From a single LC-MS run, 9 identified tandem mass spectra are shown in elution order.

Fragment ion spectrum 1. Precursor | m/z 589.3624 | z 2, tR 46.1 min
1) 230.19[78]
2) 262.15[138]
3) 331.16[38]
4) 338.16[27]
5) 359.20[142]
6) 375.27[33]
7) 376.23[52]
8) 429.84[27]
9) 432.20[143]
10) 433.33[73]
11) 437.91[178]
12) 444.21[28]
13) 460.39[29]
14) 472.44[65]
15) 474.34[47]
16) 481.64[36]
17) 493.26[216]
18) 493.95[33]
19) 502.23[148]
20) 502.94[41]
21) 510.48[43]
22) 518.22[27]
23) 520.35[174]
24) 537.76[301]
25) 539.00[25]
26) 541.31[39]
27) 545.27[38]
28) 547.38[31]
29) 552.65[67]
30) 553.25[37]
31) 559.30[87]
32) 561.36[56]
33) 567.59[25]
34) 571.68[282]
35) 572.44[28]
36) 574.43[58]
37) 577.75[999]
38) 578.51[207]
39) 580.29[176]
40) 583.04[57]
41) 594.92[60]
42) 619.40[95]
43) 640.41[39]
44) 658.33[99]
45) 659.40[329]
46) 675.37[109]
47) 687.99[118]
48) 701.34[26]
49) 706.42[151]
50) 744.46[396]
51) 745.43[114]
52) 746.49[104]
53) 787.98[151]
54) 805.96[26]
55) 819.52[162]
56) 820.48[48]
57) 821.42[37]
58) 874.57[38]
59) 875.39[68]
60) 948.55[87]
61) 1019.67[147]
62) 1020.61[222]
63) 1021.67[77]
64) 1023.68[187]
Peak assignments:
- a(1), 331.16
- b(1), 359.20
- y(1), 376.23
- y(2), 433.33
- a(2), 444.21
- b(2), 472.44
- y(3)-H2O, 502.23
- y(3), 520.35
- b(3)-H2O, 541.31
- b(3), 559.30
- precursor-H2O(2+), 580.29
- y(4), 619.40
- b(4)-H2O, 640.41
- b(4), 658.33
- y(5), 706.42
- b(5), 745.43
- y(6), 819.52
- y(6) 13C, 820.48
Proposed peptides: {"[TMT6plex]-ELSVSGK[TMT6plex]": "near certain"}

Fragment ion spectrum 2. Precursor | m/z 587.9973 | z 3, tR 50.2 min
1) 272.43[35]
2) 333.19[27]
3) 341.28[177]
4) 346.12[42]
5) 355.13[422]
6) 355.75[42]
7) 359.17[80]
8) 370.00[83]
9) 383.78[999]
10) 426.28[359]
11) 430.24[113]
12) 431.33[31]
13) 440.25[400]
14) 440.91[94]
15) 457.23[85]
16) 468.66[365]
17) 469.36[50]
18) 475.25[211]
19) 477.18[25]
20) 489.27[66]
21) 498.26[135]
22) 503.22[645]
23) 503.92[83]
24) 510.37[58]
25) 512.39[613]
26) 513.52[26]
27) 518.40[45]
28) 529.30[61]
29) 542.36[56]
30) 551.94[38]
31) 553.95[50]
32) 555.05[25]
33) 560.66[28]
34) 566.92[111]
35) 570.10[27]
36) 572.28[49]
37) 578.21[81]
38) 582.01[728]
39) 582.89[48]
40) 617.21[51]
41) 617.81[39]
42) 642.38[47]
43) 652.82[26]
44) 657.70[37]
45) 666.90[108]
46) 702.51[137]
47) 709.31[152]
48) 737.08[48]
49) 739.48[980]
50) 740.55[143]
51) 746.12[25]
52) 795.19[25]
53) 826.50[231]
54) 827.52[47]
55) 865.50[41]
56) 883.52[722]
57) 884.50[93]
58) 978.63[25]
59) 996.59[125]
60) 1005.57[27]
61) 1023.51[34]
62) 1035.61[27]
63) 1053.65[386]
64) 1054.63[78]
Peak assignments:
- y(3)-H2O, 341.28
- b(5)(2+), 355.13
- y(3), 359.17
- b(6)(2+), 383.78
- y(4), 430.24
- y(4) 13C, 431.33
- b(7)(2+), 440.25
- b(3)-H2O, 457.23
- b(8)(2+), 468.66
- b(3), 475.25
- b(9)(2+), 512.39
- y(5), 529.30
- b(4), 572.28
- precursor-H2O(3+), 582.01
- y(6), 642.38
- b(12)(2+), 666.90
- b(13)(2+), 702.51
- b(5), 709.31
- y(7), 739.48
- y(7) 13C, 740.55
- b(14)(2+), 746.12
- y(8), 826.50
- y(8) 13C, 827.52
- y(9)-H2O, 865.50
- y(9), 883.52
- y(9) 13C, 884.50
- y(10)-H2O, 978.63
- y(10), 996.59
- b(9)-H2O, 1005.57
- b(9), 1023.51
- y(11)-H2O, 1035.61
- y(11), 1053.65
- y(11) 13C, 1054.63
Proposed peptides: {"[TMT6plex]-ASSPHGLGSPLVASPR": "near certain"}

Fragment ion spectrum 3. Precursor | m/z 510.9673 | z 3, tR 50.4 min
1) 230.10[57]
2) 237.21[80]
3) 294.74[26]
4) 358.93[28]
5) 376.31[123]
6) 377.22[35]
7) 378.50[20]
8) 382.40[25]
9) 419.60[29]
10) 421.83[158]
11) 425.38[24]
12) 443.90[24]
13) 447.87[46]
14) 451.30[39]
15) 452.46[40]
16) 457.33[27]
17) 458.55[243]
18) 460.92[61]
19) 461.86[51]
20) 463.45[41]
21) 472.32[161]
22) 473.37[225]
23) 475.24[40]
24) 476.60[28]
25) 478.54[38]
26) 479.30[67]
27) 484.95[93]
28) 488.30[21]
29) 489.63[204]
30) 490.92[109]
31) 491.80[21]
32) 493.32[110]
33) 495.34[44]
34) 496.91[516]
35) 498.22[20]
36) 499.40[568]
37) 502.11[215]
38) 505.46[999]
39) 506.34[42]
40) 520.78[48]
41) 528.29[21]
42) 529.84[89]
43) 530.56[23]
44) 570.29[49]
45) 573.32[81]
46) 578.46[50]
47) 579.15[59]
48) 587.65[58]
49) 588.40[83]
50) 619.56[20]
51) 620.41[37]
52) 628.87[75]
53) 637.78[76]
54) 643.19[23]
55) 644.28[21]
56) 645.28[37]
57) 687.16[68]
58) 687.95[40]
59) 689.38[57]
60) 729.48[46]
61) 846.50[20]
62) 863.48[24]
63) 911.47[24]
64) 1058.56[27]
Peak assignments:
- y(2)(2+), 237.21
- y(1), 376.31
- y(1) 13C, 377.22
- b(6)(2+), 421.83
- b(2), 457.33
- y(6)(2+), 458.55
- b(7)(2+), 472.32
- y(2), 473.37
- y(7)-H2O(2+), 493.32
- y(7)(2+), 502.11
- b(3), 528.29
- b(8)(2+), 529.84
- y(3), 588.40
- y(4), 689.38
- b(5), 729.48
- b(8), 1058.56
Proposed peptides: {"[TMT6plex]-QVASNLTDPK[TMT6plex]": "near certain"}

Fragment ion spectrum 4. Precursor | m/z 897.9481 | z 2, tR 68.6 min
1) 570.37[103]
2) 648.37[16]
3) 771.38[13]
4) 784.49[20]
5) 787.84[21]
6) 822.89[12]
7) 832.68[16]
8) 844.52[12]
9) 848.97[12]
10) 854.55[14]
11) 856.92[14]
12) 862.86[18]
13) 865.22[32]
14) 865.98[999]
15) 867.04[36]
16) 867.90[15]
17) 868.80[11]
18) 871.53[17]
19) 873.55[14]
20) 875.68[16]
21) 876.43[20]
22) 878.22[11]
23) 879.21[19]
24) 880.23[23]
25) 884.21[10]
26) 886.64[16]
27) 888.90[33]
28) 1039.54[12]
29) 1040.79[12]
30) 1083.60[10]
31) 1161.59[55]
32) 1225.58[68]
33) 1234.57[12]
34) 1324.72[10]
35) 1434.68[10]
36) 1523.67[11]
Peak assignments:
- y(5), 570.37
- precursor-H2O(2+), 888.90
- b(9), 1225.58
Proposed peptides: {"[TMT6plex]-MSLSSM[Oxidation]EVDVQAPR": "very likely"}

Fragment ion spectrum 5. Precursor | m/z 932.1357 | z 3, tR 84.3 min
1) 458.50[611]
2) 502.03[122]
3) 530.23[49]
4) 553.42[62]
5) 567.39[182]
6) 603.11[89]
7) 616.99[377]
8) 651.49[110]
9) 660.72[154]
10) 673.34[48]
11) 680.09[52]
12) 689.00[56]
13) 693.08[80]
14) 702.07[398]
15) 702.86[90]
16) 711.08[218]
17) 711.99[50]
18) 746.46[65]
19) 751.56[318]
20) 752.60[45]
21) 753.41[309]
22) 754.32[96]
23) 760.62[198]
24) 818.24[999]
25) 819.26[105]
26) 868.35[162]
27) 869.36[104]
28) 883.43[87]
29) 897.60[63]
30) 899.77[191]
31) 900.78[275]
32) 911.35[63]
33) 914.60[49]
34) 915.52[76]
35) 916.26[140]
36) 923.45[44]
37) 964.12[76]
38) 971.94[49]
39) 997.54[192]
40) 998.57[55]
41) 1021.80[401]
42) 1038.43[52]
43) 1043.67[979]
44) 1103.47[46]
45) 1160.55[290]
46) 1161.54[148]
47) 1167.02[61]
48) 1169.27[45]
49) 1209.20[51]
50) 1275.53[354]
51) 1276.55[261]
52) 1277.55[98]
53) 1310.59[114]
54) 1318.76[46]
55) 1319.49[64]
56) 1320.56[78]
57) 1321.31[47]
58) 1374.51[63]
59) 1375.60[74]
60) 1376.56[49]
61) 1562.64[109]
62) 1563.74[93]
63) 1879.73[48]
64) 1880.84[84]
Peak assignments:
- b(4)(2+), 458.50
- b(5)(2+), 502.03
- b(6)(2+), 567.39
- b(7)(2+), 616.99
- b(8)-H2O(2+), 651.49
- b(8)(2+), 660.72
- b(9)-H2O(2+), 702.07
- b(9)(2+), 711.08
- b(10)-H2O(2+), 751.56
- y(6), 753.41
- y(6) 13C, 754.32
- b(10)(2+), 760.62
- b(11)(2+), 818.24
- y(7), 868.35
- y(7) 13C, 869.36
- b(4)-H2O, 897.60
- b(12)(2+), 899.77
- b(4), 915.52
- b(13)(2+), 964.12
- y(8), 997.54
- y(8) 13C, 998.57
- b(14)(2+), 1021.80
- y(18)-H2O(2+), 1038.43
- y(9), 1160.55
- y(9) 13C, 1161.54
- b(16)(2+), 1167.02
- y(10), 1275.53
- y(10) 13C, 1276.55
- b(19)(2+), 1310.59
- y(11), 1374.51
- y(13), 1562.64
- y(13) 13C, 1563.74
- y(16), 1879.73
Proposed peptides: {"[TMT6plex]-NK[TMT6plex]VDSMVSTVDYEDYQSVTR": "near certain"}

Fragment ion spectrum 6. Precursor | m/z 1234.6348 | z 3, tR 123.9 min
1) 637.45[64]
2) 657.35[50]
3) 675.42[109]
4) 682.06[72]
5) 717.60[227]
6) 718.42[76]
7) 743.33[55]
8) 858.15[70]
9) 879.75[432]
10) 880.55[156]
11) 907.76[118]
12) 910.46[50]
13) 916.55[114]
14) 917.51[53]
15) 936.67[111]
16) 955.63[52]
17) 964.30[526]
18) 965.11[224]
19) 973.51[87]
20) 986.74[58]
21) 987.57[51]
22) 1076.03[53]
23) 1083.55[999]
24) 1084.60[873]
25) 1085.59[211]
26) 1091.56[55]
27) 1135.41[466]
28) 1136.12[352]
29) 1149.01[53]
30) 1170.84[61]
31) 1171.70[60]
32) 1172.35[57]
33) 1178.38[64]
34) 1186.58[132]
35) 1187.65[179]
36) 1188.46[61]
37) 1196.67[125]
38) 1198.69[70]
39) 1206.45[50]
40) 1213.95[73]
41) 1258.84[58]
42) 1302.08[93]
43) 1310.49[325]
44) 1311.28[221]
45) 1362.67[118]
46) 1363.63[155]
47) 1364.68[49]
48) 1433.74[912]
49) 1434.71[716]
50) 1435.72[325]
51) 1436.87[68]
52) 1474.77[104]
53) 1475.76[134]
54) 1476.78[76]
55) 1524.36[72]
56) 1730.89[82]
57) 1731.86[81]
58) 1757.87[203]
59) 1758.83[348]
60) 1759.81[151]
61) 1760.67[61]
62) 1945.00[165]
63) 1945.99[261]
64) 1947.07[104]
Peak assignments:
- b(13)(2+), 717.60
- b(6), 718.42
- y(7), 743.33
- y(16)(2+), 879.75
- b(17)-H2O(2+), 907.76
- b(17)(2+), 916.55
- b(18)-H2O(2+), 964.30
- b(18)(2+), 973.51
- y(18)(2+), 986.74
- y(10), 1083.55
- y(10) 13C, 1084.60
- y(21)(2+), 1135.41
- y(22)(2+), 1170.84
- b(22)(2+), 1172.35
- y(11), 1196.67
- b(24)(2+), 1310.49
- b(12), 1362.67
- b(13), 1433.74
- b(13) 13C, 1434.71
- y(13), 1474.77
- b(16), 1730.89
- b(16) 13C, 1731.86
- y(16), 1757.87
- b(18), 1945.00
Proposed peptides: {"[TMT6plex]-SLGGSSLTETEAAPSLTLPSVDYIPQDSPTPSVR": "very likely"}

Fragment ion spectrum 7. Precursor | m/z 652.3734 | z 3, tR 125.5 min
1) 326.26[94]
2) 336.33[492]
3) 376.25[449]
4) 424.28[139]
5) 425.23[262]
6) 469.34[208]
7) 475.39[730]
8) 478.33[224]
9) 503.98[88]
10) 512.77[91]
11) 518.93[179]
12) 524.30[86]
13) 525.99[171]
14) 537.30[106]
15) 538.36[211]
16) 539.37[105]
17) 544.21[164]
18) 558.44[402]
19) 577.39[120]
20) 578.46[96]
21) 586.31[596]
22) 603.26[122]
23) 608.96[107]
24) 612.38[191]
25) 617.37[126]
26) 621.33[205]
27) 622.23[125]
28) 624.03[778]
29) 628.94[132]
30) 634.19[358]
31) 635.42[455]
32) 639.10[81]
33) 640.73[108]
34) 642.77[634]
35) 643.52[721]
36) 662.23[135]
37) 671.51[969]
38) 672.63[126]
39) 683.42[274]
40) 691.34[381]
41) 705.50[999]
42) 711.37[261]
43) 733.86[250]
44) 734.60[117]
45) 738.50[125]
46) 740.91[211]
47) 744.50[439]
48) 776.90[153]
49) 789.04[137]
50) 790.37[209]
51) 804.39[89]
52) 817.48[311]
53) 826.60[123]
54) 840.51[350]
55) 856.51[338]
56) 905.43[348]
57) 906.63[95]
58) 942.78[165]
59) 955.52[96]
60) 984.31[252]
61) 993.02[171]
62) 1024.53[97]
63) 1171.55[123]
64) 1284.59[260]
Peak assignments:
- y(4)(2+), 336.33
- y(1), 376.25
- y(2), 475.39
- b(7)-H2O(2+), 503.98
- b(7)(2+), 512.77
- b(8)-H2O(2+), 577.39
- b(8)(2+), 586.31
- b(9)(2+), 642.77
- y(4), 671.51
- y(4) 13C, 672.63
- b(10)(2+), 691.34
- b(11)(2+), 740.91
- b(12)(2+) or b(5)-H2O, 790.37
- b(7), 1024.53
- b(8), 1171.55
- b(9), 1284.59
Proposed peptides: {"[TMT6plex]-GLFM[Oxidation]NSEFLPVVK[TMT6plex]": "very likely"}

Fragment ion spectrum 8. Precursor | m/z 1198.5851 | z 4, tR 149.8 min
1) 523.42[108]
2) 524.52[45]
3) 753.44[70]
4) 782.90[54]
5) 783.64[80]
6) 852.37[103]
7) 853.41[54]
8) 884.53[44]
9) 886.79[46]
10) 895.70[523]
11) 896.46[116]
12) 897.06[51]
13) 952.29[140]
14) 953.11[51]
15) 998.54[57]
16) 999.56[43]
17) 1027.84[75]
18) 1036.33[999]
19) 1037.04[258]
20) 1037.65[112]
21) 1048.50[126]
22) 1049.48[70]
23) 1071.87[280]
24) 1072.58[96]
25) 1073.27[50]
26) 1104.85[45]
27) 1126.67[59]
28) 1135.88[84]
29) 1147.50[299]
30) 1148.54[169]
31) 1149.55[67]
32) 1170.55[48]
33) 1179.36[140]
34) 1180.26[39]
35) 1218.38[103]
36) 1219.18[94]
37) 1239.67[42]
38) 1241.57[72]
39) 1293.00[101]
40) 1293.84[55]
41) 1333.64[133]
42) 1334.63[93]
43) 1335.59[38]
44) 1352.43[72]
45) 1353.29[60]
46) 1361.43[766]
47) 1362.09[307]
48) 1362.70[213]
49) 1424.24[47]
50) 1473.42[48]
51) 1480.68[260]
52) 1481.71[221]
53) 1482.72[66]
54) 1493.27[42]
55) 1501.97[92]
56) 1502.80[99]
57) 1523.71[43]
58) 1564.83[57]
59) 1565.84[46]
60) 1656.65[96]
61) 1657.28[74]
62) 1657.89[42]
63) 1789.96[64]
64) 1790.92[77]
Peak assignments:
- y(2), 523.42
- y(2) 13C, 524.52
- y(4), 753.44
- y(11)(2+), 782.90
- b(5), 852.37
- b(5) 13C, 853.41
- y(5), 884.53
- y(13)(2+), 895.70
- y(14)(2+), 952.29
- y(6), 998.54
- y(6) 13C, 999.56
- y(16)(2+), 1036.33
- b(7), 1048.50
- b(7) 13C, 1049.48
- y(17)(2+), 1071.87
- y(7), 1126.67
- y(18)(2+), 1135.88
- b(8), 1147.50
- b(8) 13C, 1148.54
- y(19)(2+), 1179.36
- b(19)(2+), 1218.38
- y(8), 1239.67
- y(21)(2+), 1293.00
- b(10), 1333.64
- b(10) 13C, 1334.63
- b(22)(2+), 1361.43
- b(11), 1480.68
- b(11) 13C, 1481.71
- b(25)(2+), 1501.97
- y(11), 1564.83
- y(11) 13C, 1565.84
- y(27)(2+), 1656.65
- y(13), 1789.96
- y(13) 13C, 1790.92
Proposed peptides: {"[TMT6plex]-EMDSC[Carbamidomethyl]PVVGEFPC[Carbamidomethyl]QNDINLSQAPALPQPEVIQNMTEFK[TMT6plex]": "near certain"}

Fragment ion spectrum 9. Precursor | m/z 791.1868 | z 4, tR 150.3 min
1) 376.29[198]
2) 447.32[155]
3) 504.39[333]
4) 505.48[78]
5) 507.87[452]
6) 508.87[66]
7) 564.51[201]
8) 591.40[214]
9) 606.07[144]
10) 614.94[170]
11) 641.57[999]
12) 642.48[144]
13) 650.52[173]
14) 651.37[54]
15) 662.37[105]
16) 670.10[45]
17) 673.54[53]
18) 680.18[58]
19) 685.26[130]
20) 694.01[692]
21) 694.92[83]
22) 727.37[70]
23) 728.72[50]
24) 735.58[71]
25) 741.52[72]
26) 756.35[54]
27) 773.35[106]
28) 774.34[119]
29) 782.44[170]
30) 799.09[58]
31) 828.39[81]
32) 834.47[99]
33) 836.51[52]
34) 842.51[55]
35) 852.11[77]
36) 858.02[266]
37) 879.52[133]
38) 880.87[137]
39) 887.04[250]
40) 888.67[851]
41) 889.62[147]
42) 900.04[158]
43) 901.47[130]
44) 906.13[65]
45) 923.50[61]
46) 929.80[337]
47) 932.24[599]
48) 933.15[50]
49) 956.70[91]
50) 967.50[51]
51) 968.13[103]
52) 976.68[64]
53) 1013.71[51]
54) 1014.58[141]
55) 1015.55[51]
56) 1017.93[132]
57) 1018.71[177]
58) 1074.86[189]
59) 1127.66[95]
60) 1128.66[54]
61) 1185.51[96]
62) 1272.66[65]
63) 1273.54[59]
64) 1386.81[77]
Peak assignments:
- y(1), 376.29
- y(2), 447.32
- y(3), 504.39
- y(3) 13C, 505.48
- b(9)(2+), 507.87
- b(10)(2+), 564.51
- y(4), 591.40
- b(11)(2+), 614.94
- b(12)(2+), 650.52
- y(5), 662.37
- b(5), 673.54
- b(13)(2+), 694.01
- b(15)(2+), 799.09
- b(16)(2+), 842.51
- y(15)-H2O(2+), 879.52
- y(15)(2+), 888.67
- b(17)(2+), 900.04
- b(8), 901.47
- y(16)(2+), 932.24
- b(18)(2+), 956.70
- y(17)(2+), 967.50
- b(19)(2+), 1013.71
- b(9), 1014.58
- b(9) 13C, 1015.55
- y(18)(2+), 1017.93
- y(19)(2+), 1074.86
- b(10), 1127.66
- b(10) 13C, 1128.66
- b(22)(2+), 1185.51
- b(13), 1386.81
Proposed peptides: {"[TMT6plex]-SVASVGGNIITASPISDLNPVFMASGAK[TMT6plex]": "very likely"}

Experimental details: The sample derives from Homo sapiens. Experimental condition: fraction: 2. Peptides were generated by digestion with trypsin. How were the spectra acquired? On Orbitrap Fusion Lumos, using CID. Expect fragment mass errors of up to 0.5 m/z.